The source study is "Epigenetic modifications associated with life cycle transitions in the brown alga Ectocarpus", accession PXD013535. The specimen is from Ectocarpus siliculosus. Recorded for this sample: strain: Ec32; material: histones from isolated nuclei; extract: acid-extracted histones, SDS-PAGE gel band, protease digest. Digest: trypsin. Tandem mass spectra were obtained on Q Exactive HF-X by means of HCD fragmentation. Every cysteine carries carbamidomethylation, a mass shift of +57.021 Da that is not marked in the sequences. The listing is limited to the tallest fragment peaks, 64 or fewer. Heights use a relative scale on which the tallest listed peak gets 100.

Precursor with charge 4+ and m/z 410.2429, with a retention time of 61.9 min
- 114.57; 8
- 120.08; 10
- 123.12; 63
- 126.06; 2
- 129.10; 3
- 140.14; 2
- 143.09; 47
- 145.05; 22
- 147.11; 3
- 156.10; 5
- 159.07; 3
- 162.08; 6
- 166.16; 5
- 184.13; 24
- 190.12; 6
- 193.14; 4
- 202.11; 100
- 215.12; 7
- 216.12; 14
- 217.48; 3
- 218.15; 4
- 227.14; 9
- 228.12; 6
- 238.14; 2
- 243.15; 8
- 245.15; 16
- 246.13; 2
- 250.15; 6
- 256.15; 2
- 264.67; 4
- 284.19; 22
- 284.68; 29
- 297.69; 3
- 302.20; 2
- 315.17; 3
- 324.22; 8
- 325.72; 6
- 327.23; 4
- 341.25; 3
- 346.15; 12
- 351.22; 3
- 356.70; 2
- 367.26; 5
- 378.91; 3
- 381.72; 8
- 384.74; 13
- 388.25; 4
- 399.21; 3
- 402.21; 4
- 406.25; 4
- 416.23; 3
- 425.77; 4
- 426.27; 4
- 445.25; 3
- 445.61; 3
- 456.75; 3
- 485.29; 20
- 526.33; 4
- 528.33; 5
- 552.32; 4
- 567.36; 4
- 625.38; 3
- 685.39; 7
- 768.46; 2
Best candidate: RQNIIHIIDFGLAK (prob. 90%)
Monoisotopic mass: 1636.9413 Da
Precursor error: +0.7 ppm
Explained intensity: 7%
Cleavages seen: 7 of 13
Protein match: Casein kinase I (CK, D7FMN1)
Observed mass: 1636.942 Da
Interpreted peaks:
147.11  y1
218.15  y2
388.25  y4
399.21  b3
625.38  b5
381.72  b6++
552.32  b9++
129.10  y1-H2O
120.08  immonium F